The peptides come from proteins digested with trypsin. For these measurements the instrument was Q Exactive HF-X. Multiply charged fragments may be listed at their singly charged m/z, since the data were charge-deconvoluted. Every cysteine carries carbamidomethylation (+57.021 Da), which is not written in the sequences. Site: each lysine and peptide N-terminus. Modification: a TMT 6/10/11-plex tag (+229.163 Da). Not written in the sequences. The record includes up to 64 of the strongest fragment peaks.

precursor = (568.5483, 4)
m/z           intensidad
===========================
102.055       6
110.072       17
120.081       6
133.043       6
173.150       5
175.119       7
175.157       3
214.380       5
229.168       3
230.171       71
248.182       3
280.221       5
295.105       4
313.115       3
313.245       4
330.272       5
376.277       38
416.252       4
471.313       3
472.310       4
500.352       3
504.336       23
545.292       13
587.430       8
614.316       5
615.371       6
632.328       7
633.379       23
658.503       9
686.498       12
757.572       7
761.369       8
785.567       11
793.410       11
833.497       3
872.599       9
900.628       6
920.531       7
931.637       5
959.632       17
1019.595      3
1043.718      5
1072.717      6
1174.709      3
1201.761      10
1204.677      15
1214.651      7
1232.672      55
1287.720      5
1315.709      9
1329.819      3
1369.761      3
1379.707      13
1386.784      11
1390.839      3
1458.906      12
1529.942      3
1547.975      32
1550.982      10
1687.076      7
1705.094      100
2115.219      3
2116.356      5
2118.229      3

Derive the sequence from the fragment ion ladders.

The neutral mass of the precursor (m/z 568.5483, 4+) is 2270.164 Da.

y ladder, starting at 19.018 for water plus a proton, read from the C-terminus:
y1 376.277: +357.259 = K(+229.16)
y2 504.336: +128.059 = Q
y3 633.379: +129.043 = E
y4 793.410: +160.031 = C(+57.02)
Interval from the last y ion to the full peptide (MH+): 1477.76 = a stretch that the mass alone does not identify

b ions in order from the N-terminus, measured from a proton (1.007):
b1 416.252: +415.245 = W with the terminal +229.16
b2 545.292: +129.040 = E
b3 632.328: +87.036 = S
b4 761.369: +129.041 = E
b6 1232.672: +471.303 = a gap consistent with K(+229.16) + N
b7 1379.707: +147.035 = M(+15.99)

Across the two ladders, b 1379.707 to the complement of y 793.410: 99.06 = V

What the steps support is WESE(471.303 Da)M[Oxidation]VCEQK; they leave the rest open.

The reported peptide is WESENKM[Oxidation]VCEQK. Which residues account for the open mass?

Gap 471.303 -> NK[TMT6plex] (471.301)
Peptide mass: 2270.164 Da (calculated).

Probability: 99%
Peak identities: 230.17 -> tag ion | 1232.67 -> b6 | 376.28 -> y1 | 633.38 -> y3 | 504.34 -> y2 | 1204.68 -> a6 | 545.29 -> b2 | 1379.71 -> b7 | 793.41 -> y4 | 1315.71 -> b7-CH4SO | 761.37 -> b4 | 632.33 -> b3 | 1214.65 -> b6-H2O | 615.37 -> y3-H2O | 102.06 -> imm(E) | 133.04 -> imm(C(cam)) | 614.32 -> b3-H2O | 416.25 -> b1